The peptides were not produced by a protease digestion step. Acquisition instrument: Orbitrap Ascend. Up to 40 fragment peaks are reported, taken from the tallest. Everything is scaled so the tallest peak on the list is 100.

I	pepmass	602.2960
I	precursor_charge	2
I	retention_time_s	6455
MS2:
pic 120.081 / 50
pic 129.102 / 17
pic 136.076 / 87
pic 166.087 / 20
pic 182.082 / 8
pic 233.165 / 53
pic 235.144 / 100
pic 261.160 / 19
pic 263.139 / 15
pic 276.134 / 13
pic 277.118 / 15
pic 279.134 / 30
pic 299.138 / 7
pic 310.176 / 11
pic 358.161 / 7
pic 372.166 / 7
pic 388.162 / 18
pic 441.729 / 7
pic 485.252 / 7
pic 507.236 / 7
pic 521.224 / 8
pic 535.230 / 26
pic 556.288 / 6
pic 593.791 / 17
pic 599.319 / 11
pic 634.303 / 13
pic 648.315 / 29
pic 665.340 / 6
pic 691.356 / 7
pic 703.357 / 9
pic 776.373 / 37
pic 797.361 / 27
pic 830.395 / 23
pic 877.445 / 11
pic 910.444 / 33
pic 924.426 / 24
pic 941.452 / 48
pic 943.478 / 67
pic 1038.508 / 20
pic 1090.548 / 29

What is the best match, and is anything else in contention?
#1 YVYSHFLQF (prob. 0.99)

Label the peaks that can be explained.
{"y1+": 166.087, "y5+": 691.356, "y7+": 941.452, "b2+": 263.139, "b6+": 797.361, "b7+": 910.444, "b8+": 1038.508, "y2-H2O+": 276.134, "y2-NH3+": 277.118, "y7-NH3+": 924.426, "a2+": 235.144, "internal FL-CO": 233.165, "internal FL": 261.160, "internal SHF": 372.166, "internal YSH": 388.162, "internal SHFL": 485.252, "internal YSHF": 535.230, "imm F": 120.081, "imm Y": 136.076}

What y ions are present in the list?
y1, y5 and y7.

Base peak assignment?
m/z: 235.144 | Ion: a2+ | Description: the first 2 residues (YV), charge 1+, minus CO